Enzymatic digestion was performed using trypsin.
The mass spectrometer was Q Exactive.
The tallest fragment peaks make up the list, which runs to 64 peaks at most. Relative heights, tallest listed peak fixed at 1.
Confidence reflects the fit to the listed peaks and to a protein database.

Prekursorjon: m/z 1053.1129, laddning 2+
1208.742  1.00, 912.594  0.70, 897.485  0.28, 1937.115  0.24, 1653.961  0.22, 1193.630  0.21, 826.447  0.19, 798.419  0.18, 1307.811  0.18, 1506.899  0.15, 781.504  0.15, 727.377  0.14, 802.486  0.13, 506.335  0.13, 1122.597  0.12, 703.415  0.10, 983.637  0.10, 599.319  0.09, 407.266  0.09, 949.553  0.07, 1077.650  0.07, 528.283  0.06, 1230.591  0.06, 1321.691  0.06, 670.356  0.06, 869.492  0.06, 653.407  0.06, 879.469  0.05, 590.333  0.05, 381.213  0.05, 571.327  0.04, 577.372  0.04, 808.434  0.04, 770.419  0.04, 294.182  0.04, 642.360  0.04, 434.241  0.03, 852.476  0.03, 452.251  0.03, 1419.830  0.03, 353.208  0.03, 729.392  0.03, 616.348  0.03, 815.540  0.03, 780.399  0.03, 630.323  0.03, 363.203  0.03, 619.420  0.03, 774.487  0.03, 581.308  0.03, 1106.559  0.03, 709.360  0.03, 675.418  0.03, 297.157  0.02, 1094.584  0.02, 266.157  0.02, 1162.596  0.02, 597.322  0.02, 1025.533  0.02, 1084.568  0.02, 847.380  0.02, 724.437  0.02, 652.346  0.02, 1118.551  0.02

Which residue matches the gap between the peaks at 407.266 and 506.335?
The match is valine (V): gap 99.069, residue mass 99.068.

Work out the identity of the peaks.
294.18: int. PPV | 297.16: int. PQA | 381.21: int. PPSV | 407.27: y3 | 434.24: b5-H2O | 452.25: b5 | 506.34: y4 | 528.28: int. PPSVF | 571.33: a6 | 581.31: b6-H2O | 590.33: int. PQAPPV | 599.32: b6 | 619.42: y5 | 630.32: int. PSVFAQ | 642.36: a7 | 652.35: b7-H2O | 653.41: int. PPVLVF | 670.36: b7 | 770.42: a8 | 780.40: b8-H2O | 798.42: b8 | 815.54: y7 | 869.49: a9 | 879.47: b9-H2O | 897.49: b9 | 912.59: y8 | 983.64: y9 | 1122.60: b11 | 1193.63: b12 | 1208.74: y11 | 1307.81: y12 | 1506.90: y14 | 1937.12: y18

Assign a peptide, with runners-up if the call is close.
APPSVFAQVPQAPPVLVFKL [99%]